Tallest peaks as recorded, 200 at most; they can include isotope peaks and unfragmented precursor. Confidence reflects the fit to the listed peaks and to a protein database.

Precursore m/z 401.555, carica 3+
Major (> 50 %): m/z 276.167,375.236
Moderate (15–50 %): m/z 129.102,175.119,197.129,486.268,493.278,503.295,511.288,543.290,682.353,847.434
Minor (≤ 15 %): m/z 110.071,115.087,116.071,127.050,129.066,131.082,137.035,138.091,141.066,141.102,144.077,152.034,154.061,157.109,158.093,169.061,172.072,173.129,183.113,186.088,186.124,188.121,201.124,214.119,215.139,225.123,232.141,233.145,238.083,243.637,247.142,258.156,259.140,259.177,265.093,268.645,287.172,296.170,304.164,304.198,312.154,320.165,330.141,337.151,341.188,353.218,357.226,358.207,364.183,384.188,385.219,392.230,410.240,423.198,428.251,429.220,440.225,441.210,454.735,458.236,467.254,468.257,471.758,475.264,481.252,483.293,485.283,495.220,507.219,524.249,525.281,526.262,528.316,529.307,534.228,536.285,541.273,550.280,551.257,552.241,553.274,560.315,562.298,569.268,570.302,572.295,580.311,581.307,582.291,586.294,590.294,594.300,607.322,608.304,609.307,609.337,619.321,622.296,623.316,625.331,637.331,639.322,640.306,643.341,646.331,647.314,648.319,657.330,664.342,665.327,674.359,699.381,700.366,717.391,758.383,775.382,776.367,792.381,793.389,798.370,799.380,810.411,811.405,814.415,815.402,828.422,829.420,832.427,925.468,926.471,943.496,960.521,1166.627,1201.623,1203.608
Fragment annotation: 175.119 (y1 +R), 276.167 (y2 +T), 375.236 (y3 +V), 188.121 (y3++), 503.295 (y4 +Q), 560.315 (y5 +G), 674.359 (y6 +N), 832.427 (y8 +GT), 960.521 (y9 +K), 428.251 (b4), 643.341 (b6 +TN), 700.366 (b7 +G), 828.422 (b8 +Q), 157.109 (y1-H2O), 158.093 (y1-NH3), 258.156 (y2-H2O), 259.140 (y2-NH3), 357.226 (y3-H2O), 358.207 (y3-NH3), 485.283 (y4-H2O), 486.268 (y4-NH3), 243.637 (y4-NH3++), 543.290 (y5-NH3), 657.330 (y6-NH3), 758.383 (y7-NH3), 814.415 (y8-H2O), 815.402 (y8-NH3), 943.496 (y9-NH3), 471.758 (y9-H2O++), 225.123 (b2-H2O), 353.218 (b3-H2O), 410.240 (b4-H2O), 511.288 (b5-H2O), 625.331 (b6-H2O), 682.353 (b7-H2O), 810.411 (b8-H2O), 215.139 (a2), 144.077 (NG-CO internal), 172.072 (NG internal), 173.129 (VT-CO internal), 183.113 (VT-H2O internal), 186.088 (GQ internal), 186.124 (KG internal), 201.124 (VT internal), 287.172 (KGT internal), 330.141 (GTNG internal)
Suggested sequence: EIKGTNGQVTR [0.99]
Mods: none
Elemental formula: C49H87N17O18
Share of listed intensity explained: 56%
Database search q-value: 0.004
Source protein: Polyadenylate-binding protein-interacting protein 1 (PAIP1, Q9H074)
Protein positions: 282-292
Taxon: Homo sapiens
Observed mass: 1201.643 Da
Order not shown by the fragments: E1-I2

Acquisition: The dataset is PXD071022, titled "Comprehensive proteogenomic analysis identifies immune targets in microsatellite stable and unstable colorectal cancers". Sample: Homo sapiens. Experimental condition: material: primary tumor tissue (colon); clinical group: colorectal adenocarcinoma; extract: HLA class I peptides (W6/32 immunoprecipitation). The peptides were not produced by a protease digestion step. The measurements were made on Orbitrap Ascend.